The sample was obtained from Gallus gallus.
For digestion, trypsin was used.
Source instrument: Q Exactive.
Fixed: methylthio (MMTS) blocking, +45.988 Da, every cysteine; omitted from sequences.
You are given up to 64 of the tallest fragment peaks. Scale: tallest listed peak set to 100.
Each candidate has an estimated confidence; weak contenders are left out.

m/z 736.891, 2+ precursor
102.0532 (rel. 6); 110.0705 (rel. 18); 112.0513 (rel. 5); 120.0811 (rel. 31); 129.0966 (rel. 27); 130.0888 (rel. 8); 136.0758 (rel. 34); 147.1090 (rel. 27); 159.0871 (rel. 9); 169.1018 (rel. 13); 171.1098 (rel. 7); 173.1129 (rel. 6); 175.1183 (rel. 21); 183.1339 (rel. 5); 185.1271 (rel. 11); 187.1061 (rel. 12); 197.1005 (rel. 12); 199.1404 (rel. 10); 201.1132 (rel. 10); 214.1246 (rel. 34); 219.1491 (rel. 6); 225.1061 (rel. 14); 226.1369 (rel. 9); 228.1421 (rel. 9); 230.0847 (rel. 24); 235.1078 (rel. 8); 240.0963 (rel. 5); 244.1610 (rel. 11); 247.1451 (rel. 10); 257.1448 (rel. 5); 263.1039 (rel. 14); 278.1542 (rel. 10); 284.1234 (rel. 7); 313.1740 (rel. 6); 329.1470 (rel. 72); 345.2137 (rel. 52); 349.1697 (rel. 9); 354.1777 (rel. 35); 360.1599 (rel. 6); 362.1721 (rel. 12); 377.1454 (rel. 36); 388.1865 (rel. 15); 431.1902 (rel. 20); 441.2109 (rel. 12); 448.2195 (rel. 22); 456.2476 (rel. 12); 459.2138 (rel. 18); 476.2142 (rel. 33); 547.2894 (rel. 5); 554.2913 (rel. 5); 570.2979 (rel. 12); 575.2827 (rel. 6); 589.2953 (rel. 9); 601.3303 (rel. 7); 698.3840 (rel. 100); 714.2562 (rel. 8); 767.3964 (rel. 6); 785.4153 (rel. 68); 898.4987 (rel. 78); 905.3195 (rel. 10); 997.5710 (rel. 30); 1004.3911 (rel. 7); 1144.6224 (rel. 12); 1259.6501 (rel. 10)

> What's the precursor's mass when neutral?
Taking the proton mass 1.00728 off the m/z and then multiplying by 2 gives 1471.767 Da.

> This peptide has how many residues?
It contains 14 residues.

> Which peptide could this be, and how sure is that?
VNDFVLSPGAQPTK
How sure: almost certain, 99%

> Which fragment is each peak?
mz,ion
698.3840,y7
898.4987,y9
329.1470,b3
785.4153,y8
345.2137,y3
377.1454,int(NDF)
354.1777,int(PGAQ)
476.2142,b4
120.0811,immonium F
997.5710,y10
448.2195,a4
263.1039,int(DF)
362.1721,int(DFV)
456.2476,y4-NH3
247.1451,int(FV)
130.0888,y1-NH3
235.1078,int(DF-CO)
601.3303,y6
575.2827,b5
219.1491,int(FV-CO)
547.2894,a5

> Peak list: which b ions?
b3, b4 and b5.

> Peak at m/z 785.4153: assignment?
The m/z 785.4153 peak is y8, meaning the last 8 residues (SPGAQPTK), charge 1+.

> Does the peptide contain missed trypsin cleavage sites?
The peptide contains none.

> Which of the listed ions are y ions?
y3, y6, y7, y8, y9 and y10.